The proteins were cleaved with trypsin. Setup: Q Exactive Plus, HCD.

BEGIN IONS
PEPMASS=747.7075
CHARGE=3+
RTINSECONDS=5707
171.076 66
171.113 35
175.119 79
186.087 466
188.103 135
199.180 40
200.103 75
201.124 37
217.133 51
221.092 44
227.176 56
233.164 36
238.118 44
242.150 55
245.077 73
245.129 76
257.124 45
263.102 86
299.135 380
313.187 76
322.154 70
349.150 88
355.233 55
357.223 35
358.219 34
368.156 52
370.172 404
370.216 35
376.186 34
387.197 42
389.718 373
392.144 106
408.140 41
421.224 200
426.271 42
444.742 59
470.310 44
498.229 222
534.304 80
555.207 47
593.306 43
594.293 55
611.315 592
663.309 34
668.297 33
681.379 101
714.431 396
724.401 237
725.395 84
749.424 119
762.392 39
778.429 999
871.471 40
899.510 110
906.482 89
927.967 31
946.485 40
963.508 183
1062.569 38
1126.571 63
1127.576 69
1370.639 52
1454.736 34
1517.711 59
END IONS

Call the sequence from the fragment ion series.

The neutral mass is 2240.101 Da for the 3+ precursor at m/z 747.7075.

Beginning at water plus a proton (19.018), read the y ions from the C-terminus:
y1 175.119: +156.101 = R
y2 322.154: +147.035 = M(+15.99)
y3 421.224: +99.070 = V
y4 534.304: +113.080 = L/I
y5 681.379: +147.075 = F
y6 778.429: +97.050 = P
y7 906.482: +128.053 = Q
y8 963.508: +57.026 = G
y9 1126.571: +163.063 = Y
y11 1370.639: +244.068 = a gap consistent with D + E
y12 1517.711: +147.072 = F
End of the y ladder to MH+: 723.40 = residues not identified by this step

b ions: N-terminus first, starting mass one proton (1.007):
b? 171.076: +170.069 = residues not identified by this step
b? 299.135: +128.059 = Q
b? 370.172: +71.037 = A
b? 498.229: +128.057 = Q
b? 611.315: +113.086 = L/I
b? 724.401: +113.086 = L/I
b? 871.471: +147.070 = F

So far the sequence reads [gap 170.069]QAQLLF[gap 244.068]YGQPFLVM(+15.99)R, with masses in place of the unread parts. Any L could be I.

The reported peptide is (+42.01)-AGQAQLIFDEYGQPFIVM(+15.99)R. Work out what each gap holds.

Gap 170.069 -> (+42.01)-AG (170.069)
Gap 244.068 -> DE (244.070)
Total: 2240.094 Da calculated, 2240.101 Da from the precursor.

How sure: high
Identified fragments: 171.076 [b2], 175.119 [y1], 186.087 [internal GQ], 199.180 [internal LI-CO], 200.103 [internal QA], 217.133 [internal PF-CO], 221.092 [internal YG], 227.176 [internal LI], 242.150 [internal QL], 245.077 [internal DE], 245.129 [internal PF], 257.124 [internal GQA], 263.102 [internal FD], 299.135 [b3], 313.187 [internal AQL], 322.154 [y2], 349.150 [internal YGQ], 355.233 [internal QLI], 357.223 [y3-CH4SO], 370.172 [b4], 376.186 [internal IFD], 389.718 [y6^2], 392.144 [internal FDE], 408.140 [internal DEY], 421.224 [y3], 426.271 [internal AQLI], 470.310 [y4-CH4SO], 498.229 [b5], 534.304 [y4], 555.207 [internal FDEY], 593.306 [b6-H2O], 594.293 [b6-NH3], 611.315 [b6], 681.379 [y5], 714.431 [y6-CH4SO], 724.401 [b7], 778.429 [y6], 871.471 [b8], 899.510 [y8-CH4SO], 906.482 [y7], 927.967 [y15-NH3^2], 946.485 [y8-NH3], 963.508 [y8], 1062.569 [y9-CH4SO], 1126.571 [y9], 1127.576 [y9 isotope], 1370.639 [y11], 1517.711 [y12]